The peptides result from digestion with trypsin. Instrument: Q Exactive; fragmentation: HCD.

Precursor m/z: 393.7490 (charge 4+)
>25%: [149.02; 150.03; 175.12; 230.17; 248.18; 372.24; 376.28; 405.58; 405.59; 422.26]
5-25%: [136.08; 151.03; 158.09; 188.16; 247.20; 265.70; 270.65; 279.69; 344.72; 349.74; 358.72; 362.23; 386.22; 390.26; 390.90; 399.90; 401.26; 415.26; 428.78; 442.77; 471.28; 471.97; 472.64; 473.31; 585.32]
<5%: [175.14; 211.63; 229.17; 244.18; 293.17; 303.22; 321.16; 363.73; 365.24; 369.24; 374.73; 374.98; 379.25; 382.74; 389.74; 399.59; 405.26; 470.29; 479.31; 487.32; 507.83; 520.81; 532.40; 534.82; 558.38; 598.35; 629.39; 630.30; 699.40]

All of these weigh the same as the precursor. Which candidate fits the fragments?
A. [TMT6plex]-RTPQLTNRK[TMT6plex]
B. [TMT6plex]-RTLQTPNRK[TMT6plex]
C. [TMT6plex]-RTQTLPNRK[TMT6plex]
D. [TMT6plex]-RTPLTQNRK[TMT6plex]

Final answer: C, [TMT6plex]-RTQTLPNRK[TMT6plex].

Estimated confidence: near certain, 99%
Labelled peaks: 376.28 y1, 372.24 y4^2, 428.78 y5^2, 479.31 y6^2, 487.32 b2, 358.72 b4^2, 415.26 b5^2, 520.81 b7^2, 629.39 y3-NH3, 363.73 y4-NH3^2, 534.82 y7-NH3^2, 470.29 b2-NH3, 598.35 b3-NH3, 699.40 b4-NH3, 230.17 tag ion